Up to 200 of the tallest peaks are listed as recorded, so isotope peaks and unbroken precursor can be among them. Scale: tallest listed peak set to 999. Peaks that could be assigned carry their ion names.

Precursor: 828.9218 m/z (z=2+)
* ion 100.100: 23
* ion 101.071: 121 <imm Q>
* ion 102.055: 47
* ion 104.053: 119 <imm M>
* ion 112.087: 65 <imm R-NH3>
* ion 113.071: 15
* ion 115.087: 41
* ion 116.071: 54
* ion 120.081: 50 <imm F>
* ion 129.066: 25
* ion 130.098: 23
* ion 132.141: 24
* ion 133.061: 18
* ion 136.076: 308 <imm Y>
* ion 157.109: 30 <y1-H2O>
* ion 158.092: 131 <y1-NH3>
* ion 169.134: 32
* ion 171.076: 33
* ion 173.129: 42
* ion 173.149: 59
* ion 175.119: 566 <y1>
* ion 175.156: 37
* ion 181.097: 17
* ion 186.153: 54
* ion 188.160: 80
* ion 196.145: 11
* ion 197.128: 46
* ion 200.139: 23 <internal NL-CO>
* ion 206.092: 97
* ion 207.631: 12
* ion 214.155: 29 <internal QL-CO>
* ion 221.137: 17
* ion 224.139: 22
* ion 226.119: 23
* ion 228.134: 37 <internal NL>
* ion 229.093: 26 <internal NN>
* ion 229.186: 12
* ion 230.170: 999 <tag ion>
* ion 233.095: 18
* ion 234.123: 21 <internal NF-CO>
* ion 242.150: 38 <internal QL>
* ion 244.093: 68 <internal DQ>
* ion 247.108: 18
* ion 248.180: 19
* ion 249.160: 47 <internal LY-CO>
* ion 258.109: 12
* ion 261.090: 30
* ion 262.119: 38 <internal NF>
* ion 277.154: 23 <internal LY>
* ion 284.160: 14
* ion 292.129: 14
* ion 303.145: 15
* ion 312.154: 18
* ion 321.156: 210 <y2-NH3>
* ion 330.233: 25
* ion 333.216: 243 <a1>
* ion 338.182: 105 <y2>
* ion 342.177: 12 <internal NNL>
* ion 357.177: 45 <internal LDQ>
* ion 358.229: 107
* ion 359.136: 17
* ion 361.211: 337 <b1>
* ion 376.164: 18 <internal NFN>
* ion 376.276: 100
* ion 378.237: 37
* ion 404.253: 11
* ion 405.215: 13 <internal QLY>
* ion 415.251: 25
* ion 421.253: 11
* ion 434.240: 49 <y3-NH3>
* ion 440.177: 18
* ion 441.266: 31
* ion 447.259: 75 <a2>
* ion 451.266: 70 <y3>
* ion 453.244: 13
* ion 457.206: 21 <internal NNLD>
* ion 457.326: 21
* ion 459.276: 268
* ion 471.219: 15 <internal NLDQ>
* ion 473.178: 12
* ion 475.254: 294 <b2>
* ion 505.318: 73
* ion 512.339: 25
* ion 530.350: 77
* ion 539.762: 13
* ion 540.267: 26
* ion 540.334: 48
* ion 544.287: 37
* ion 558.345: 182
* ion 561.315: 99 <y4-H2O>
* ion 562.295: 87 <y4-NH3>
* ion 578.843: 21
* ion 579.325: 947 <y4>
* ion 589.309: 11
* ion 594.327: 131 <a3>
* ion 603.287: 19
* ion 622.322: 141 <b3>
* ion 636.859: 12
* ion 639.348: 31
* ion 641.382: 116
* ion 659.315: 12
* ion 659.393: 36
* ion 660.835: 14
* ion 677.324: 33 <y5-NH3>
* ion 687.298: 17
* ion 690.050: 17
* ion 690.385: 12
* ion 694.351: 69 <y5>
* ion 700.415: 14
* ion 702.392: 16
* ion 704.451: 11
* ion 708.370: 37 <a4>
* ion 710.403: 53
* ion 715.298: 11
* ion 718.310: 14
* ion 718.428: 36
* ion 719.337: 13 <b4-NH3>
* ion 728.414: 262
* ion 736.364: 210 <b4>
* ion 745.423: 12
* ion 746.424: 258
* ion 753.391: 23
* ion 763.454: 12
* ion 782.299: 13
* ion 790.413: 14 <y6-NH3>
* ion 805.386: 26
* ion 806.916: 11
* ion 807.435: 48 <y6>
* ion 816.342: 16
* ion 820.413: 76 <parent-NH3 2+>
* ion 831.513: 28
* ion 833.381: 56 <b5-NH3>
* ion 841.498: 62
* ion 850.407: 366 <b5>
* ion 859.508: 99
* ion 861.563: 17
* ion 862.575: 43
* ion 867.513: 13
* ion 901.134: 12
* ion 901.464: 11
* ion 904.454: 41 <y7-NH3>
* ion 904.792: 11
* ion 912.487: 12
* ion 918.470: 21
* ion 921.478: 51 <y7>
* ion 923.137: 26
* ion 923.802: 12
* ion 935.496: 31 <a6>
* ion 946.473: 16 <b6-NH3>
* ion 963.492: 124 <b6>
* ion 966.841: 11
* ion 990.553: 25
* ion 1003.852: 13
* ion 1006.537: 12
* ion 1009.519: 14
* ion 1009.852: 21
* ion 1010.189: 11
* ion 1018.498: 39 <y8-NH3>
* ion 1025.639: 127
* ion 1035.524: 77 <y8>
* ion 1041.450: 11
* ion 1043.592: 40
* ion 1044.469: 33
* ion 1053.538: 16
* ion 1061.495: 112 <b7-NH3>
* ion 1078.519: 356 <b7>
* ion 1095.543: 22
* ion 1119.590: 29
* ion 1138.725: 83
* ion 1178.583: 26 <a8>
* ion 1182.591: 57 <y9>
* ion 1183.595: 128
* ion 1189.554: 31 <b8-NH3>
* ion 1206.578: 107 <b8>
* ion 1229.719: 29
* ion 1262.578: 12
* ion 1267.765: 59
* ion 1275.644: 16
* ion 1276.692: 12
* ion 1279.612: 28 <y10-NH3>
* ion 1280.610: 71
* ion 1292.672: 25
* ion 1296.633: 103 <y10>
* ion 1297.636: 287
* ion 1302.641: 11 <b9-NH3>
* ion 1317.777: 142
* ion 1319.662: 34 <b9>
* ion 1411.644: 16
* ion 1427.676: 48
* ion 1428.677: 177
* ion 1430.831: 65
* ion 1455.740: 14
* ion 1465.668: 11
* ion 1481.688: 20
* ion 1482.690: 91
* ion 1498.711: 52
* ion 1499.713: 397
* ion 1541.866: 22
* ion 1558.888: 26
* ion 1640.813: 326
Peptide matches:
1. [TMT6plex]-MNFNNLDQLYR: very high
PTMs: a TMT 6/10/11-plex tag on the N-terminus; Molecular formula: C70[13C]4H114N19[15N]O21S; Calculated monoisotopic mass: 1655.8293 Da; Precursor error: -0.1 ppm; Intensity explained: 56%; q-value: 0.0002; Precursor neutral mass: 1655.829 Da

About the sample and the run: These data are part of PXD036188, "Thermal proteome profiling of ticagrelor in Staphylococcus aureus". This one is from Staphylococcus aureus. Two-dimensional thermal proteome profiling (temperature and ticagrelor concentration) was used to find proteins whose stability or abundance changes when Staphylococcus aureus lysate or live cells are exposed to the antiplatelet drug ticagrelor. This was part of a study of drug combinations in Gram-positive bacteria, where ticagrelor synergised with cationic antibiotics. Experimental condition: tmt mix: ticagrelor doses and temperatures (2D thermal proteome profiling). Cleaved with trypsin. The experiment used Q Exactive as its mass spectrometer.